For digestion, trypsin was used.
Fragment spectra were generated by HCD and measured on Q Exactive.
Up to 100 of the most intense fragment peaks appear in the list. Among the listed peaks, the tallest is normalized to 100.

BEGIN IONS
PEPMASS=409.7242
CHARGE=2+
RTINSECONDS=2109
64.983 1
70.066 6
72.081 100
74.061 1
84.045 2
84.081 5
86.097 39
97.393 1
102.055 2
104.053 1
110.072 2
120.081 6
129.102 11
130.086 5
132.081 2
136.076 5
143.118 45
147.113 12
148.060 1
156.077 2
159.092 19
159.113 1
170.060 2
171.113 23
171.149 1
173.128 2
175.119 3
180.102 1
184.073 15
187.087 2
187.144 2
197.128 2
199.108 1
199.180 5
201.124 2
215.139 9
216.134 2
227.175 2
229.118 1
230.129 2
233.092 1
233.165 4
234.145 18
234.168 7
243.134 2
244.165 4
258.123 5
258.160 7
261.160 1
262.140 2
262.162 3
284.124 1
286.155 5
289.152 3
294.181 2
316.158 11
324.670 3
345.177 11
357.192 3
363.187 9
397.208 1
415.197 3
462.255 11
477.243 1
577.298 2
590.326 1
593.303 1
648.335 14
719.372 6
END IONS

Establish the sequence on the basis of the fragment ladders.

At charge 2+, a precursor m/z of 409.7242 gives a neutral mass of 817.434 Da.

y-ion ladder, read starting at the C-terminus, from H2O plus a proton (19.018):
y1 147.113: +128.095 = K
y2 234.145: +87.032 = S
y3 363.187: +129.042 = E
y4 462.255: +99.068 = V
y5 648.335: +186.080 = W
y6 719.372: +71.037 = A
Subtracting the last y ion from MH+: 99.07 = V

b ladder from the N-terminus, baseline proton = 1.007:
b2 171.113: +170.106 = a gap that fits A + V, or G + L/I (order open)
b3 357.192: +186.079 = W

This spectrum was matched to VAWVESK, which has a computed mass of 817.433 Da.

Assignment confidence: 99%
Peak annotations: 72.08 [Imm-V], 143.12 [a2+], 171.11 [b2+], 159.09 [Imm-W], 234.15 [y2+], 648.34 [y5+], 147.11 [y1+], 345.18 [y3-H2O+], 462.26 [y4+], 129.10 [y1-H2O+], 316.16 [y5-NH3++], 363.19 [y3+], 258.16 [internal WV-CO], 719.37 [y6+], 258.12 [internal AW], 84.08 [Imm-K-NH3], 130.09 [y1-NH3+], 286.16 [internal WV], 415.20 [internal WVE], 357.19 [b3+], 324.67 [y5++], 216.13 [y2-H2O+], 102.06 [Imm-E], 201.12 [internal VE-CO], 230.13 [internal AW-CO], 84.05 [Imm-E-H2O], 229.12 [internal VE]